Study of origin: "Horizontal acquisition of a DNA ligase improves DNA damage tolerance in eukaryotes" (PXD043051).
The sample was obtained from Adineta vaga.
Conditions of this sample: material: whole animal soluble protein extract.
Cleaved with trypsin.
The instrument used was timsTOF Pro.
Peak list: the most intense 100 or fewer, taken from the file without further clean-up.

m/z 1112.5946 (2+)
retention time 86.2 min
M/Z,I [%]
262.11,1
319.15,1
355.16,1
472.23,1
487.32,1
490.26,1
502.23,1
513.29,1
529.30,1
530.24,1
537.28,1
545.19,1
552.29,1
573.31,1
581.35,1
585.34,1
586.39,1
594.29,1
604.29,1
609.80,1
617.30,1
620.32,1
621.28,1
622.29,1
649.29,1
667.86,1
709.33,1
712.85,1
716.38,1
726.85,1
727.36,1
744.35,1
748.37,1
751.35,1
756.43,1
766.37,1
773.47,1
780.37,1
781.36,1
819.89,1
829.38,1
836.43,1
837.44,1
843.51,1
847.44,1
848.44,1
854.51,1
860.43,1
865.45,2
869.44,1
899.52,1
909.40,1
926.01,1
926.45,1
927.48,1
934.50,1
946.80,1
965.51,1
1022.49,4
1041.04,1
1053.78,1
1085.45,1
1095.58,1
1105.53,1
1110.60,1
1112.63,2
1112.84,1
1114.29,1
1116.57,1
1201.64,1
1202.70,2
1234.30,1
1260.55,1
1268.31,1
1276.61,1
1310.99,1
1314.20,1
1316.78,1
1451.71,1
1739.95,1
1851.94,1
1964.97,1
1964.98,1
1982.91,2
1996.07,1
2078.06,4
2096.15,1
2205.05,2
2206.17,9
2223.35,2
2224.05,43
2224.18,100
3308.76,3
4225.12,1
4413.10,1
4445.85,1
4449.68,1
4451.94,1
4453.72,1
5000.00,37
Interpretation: EVQQHSAELPVYAWVNLIK
Confidence: good
Modifications: none
Formula: C103H158N26O29
Intensity explained: 48%
Neutral mass: 2223.175 Da
Residues whose order the peaks leave open: E1-V2, P10-V11
Matched peaks: y4 487.32; y5 586.39; y7 843.51; y10 1202.70; y15 1739.95; y16++ 934.50; y17 1996.07; b5 622.29; b6 709.33; b7 780.37; b8 909.40; b9 1022.49; b11++ 609.80; b13++ 726.85; b14++ 819.89; b15++ 869.44; b16++ 926.45; b17 1964.98; b18 2078.06; y16-NH3++ 926.01; b5-H2O 604.29; b15-H2O++ 860.43; p 2224.18; b13++ iso1 727.36; b7 iso1 781.36